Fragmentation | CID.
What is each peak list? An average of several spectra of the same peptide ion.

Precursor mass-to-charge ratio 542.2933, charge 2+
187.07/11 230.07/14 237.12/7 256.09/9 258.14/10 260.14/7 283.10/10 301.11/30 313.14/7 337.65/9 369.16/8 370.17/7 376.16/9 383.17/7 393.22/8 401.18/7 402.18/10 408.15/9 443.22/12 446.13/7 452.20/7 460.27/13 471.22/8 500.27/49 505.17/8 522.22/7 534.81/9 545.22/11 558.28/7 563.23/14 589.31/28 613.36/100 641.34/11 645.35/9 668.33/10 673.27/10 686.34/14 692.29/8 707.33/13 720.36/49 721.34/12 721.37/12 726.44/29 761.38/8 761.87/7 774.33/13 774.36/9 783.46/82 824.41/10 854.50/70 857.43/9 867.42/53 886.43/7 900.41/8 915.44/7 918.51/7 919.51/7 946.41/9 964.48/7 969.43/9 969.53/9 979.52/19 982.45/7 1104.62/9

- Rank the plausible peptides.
  NDAGILPLDR 99%

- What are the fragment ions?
  b2 230.07; b3-H2O 283.10; b3 301.11; a5 443.22; b5 471.22; y4 500.27; y5 613.36; y6 726.44; y7 783.46; y8 854.50; y9 969.53

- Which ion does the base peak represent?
  The ion observed at m/z 613.36 is y5. It represents the last 5 residues (LPLDR), charge 1+.